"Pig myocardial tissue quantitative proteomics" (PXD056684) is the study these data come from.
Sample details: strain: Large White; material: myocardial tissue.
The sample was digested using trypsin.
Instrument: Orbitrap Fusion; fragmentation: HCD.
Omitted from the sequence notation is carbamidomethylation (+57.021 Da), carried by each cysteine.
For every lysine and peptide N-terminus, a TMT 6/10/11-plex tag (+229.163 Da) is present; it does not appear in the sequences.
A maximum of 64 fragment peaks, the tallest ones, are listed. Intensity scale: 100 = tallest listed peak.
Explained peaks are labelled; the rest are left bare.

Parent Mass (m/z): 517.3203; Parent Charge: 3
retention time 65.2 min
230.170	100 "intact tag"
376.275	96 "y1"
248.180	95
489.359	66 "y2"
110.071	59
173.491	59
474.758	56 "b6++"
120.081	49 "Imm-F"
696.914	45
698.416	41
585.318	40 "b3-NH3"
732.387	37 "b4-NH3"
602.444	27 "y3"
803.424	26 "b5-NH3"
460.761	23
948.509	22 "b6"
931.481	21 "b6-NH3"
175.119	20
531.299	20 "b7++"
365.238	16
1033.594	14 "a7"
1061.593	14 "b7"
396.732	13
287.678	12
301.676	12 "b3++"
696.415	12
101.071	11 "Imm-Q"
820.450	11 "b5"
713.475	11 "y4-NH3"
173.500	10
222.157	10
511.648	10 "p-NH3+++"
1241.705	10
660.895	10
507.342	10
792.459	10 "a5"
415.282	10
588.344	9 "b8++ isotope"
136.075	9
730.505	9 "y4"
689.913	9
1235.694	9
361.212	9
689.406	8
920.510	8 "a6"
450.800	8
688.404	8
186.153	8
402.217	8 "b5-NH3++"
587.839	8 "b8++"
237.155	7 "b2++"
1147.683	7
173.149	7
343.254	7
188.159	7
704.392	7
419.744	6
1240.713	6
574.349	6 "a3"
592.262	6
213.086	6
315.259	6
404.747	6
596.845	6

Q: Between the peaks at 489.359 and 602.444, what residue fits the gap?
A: With a residue mass of 113.084, leucine or isoleucine (L/I) matches the gap of 113.085.

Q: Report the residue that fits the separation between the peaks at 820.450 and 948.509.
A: The match is glutamine (Q): gap 128.059, residue mass 128.059.

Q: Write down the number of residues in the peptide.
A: 9 amino acid residues.

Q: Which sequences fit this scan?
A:
1. SREFAQIIK	99%